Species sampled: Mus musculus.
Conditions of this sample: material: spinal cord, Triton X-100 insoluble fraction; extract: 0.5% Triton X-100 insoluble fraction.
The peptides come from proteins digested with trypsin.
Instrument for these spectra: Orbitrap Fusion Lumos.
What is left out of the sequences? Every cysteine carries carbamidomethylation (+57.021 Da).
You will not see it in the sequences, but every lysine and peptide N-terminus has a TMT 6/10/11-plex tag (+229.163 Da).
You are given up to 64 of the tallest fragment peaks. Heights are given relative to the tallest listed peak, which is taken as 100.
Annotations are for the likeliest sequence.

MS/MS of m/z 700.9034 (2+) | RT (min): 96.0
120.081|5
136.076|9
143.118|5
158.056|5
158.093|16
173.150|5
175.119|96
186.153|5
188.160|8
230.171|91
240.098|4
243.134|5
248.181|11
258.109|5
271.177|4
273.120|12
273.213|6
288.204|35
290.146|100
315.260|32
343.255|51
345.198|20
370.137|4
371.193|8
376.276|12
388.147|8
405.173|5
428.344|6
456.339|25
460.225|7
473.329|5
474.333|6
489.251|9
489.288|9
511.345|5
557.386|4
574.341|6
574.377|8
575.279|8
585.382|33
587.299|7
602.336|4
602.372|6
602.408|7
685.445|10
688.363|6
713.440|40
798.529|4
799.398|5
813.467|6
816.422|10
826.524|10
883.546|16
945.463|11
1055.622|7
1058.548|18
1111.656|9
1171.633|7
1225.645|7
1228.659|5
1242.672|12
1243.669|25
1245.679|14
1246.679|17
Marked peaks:
y1: 175.119
y2: 290.146
y3: 405.173
y5: 575.279
y6: 688.363
y7: 816.422
y8: 945.463
y9: 1058.548
b1: 343.255
b2: 456.339
b3: 585.382
b4: 713.440
b5: 826.524
b6: 883.546
b8: 1111.656
y1-NH3: 158.093
y2-NH3: 273.120
y3-NH3: 388.147
y7-NH3: 799.398
a1: 315.260
a2: 428.344
a3: 557.386
a4: 685.445
a5: 798.529
internal EQ-H2O: 240.098
internal IE: 243.134
internal EQ: 258.109
internal IEQ: 371.193
whole tag: 230.171
Best hit: LIEQLGLDDR - secure, 99%
Mods: only the fixed ones
Theoretical neutral mass: 1399.7874 Da
Mass error: +3.5 ppm
Share of listed intensity explained: 67%
Bonds covered: 9 of 9
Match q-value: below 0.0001
Taxon: Mus musculus